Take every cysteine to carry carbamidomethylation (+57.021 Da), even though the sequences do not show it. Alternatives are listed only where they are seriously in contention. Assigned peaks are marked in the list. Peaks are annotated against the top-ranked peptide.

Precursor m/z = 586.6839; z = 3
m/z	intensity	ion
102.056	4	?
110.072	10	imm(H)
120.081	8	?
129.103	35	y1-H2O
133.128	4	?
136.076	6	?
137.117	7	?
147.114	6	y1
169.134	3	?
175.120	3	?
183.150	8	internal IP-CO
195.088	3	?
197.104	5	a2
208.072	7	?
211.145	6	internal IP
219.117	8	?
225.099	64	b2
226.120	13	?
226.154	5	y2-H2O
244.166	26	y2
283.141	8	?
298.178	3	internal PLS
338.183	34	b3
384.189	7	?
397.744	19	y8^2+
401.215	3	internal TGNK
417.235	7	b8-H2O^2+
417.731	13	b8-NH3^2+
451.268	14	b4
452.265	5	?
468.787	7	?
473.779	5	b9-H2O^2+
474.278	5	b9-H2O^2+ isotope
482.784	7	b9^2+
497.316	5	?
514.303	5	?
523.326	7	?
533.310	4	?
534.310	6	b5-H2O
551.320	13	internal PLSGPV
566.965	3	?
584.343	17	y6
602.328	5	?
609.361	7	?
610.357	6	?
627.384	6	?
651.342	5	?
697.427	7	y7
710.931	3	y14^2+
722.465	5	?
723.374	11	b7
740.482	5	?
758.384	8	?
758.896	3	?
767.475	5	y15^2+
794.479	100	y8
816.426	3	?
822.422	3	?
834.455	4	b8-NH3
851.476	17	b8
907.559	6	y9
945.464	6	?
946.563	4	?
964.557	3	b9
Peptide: SHIITGNKIPLSGPVPK (99%)
PTMs: none | Molecular formula: C80H136N22O22 | Calculated mass: 1757.0200 Da | Matched intensity: 72% | Cleavages seen: 10 of 16 | Protein match: Cell division cycle 7-related protein kinase (CDC7, O00311) | Residues: 228-244 | Measured neutral mass: 1757.030 Da | Residues whose order the peaks leave open: S1-H2, T5-N7, S12-V15

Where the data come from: This sample is of Homo sapiens origin. Recorded for this sample: extract: whole proteome; method: triplex SILAC (light/medium/heavy), basic reversed-phase fractionation, Q Exactive; silac mix: light DMSO, medium lenalidomide 1 uM, heavy lenalidomide 10 uM; fraction: 13. Digestion enzyme: trypsin. Fragmentation mode: HCD.